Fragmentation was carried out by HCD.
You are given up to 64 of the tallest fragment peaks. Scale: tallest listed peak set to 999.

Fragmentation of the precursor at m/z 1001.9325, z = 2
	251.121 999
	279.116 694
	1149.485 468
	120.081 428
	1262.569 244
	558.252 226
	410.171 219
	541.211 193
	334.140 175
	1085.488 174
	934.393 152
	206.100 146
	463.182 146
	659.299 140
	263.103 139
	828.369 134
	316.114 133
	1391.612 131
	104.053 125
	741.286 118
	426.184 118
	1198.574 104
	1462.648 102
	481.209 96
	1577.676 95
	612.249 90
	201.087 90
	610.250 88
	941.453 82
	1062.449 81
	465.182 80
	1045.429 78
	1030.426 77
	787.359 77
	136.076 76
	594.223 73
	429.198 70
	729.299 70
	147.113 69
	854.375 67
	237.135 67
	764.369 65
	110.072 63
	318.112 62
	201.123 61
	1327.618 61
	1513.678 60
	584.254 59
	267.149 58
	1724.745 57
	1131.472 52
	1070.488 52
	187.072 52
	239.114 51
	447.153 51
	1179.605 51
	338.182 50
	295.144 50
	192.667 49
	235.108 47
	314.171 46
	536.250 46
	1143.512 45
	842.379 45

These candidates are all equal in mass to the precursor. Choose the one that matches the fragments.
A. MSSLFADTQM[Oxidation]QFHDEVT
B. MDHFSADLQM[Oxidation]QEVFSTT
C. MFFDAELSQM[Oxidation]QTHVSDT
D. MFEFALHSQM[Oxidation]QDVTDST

Which one? C, MFFDAELSQM[Oxidation]QTHVSDT. How many b and y ions does each candidate match? 0 for A, 1 for B, 17 for C and 2 for D.

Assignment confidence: 0.99
Marked peaks: y5 (558.252), y6 (659.299), y7 (787.359), y8 (934.393), y9 (1062.449), y10 (1149.485), y11 (1262.569), y12 (1391.612), y13 (1462.648), y14 (1577.676), y15 (1724.745), b2 (279.116), b3 (426.184), b4 (541.211), b5 (612.249), b6 (741.286), b7 (854.375), y9-NH3 (1045.429), y10-CH4SO (1085.488), y10-H2O (1131.472), y11-CH4SO (1198.574), y12-CH4SO (1327.618), y14-CH4SO (1513.678), a2 (251.121), a5 (584.254), int. DA (187.072), int. AE (201.087), int. LS (201.123), int. FD-CO (235.108), int. HV (237.135), int. TH (239.114), int. FD (263.103), int. FF-CO (267.149), int. FF (295.144), int. AEL (314.171), int. DAE (316.114), int. FDA (334.140), int. THV (338.182), int. FFD (410.171), int. DAEL (429.198), int. FDAE (463.182), int. FFDA (481.209), imm(M) (104.053), imm(H) (110.072), imm(F) (120.081)